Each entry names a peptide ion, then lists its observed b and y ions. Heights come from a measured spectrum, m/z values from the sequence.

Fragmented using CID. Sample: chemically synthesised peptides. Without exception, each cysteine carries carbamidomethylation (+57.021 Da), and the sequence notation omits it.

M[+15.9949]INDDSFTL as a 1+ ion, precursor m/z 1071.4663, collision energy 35
375.170 8 b3
467.250 1 y4
490.197 13 b4
582.277 2 y5
605.224 42 b5
692.256 28 b6
697.304 4 y6
811.347 32 y7
839.324 64 b7
924.431 2 y8
940.372 100 b8

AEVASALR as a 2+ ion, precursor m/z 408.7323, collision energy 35
175.119 3 y1
201.087 52 b2
288.203 4 y2
300.155 33 b3
308.692 13 y6++
359.240 14 y3
371.193 22 b4
373.214 3 y7++
446.272 31 y4
458.225 6 b5
517.309 62 y5
529.262 3 b6
616.378 100 y6
642.346 2 b7

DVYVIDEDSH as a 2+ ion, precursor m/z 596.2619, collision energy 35
215.103 10 b2
243.109 5 y2
358.136 8 y3
378.166 37 b3
477.234 80 b4
487.178 10 y4
489.214 57 y8++
538.748 7 y9++
590.318 4 b5
602.205 31 y5
705.345 7 b6
715.289 100 y6
814.358 41 y7
834.388 48 b7
949.415 12 b8
977.421 53 y8
1036.447 1 b9

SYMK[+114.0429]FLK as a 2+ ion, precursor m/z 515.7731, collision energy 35
147.113 3 y1
251.103 29 b2
260.197 10 y2
382.143 5 b3
390.725 29 y5++
407.265 26 y3
472.257 13 y6++
624.281 12 b4
649.403 42 y4
771.349 10 b5
780.444 100 y5
884.433 34 b6

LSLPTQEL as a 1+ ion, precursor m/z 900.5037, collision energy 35
389.203 3 y3
490.251 2 y4
512.308 1 b5
587.304 100 y5
640.366 7 b6
700.388 25 y6
769.409 14 b7

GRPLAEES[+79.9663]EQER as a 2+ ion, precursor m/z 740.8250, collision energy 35
214.130 12 b2
304.162 15 y2
311.183 1 b3
312.677 6 b6++
424.267 40 b4
429.155 3 y6++
432.220 57 y3
460.697 5 b8++
493.677 3 y7++
495.304 40 b5
525.219 14 b9++
529.195 6 y8++
561.263 77 y4
585.737 21 y9++
589.248 6 b10++
624.346 100 b6
634.264 15 y10++
653.769 24 b11++
712.314 15 y11++
728.261 35 y5
753.389 57 b7
857.304 13 y6
920.387 5 b8
986.346 6 y7
1049.430 15 b9
1057.383 27 y8
1170.467 50 y9
1177.489 9 b10
1267.520 80 y10
1306.531 34 b11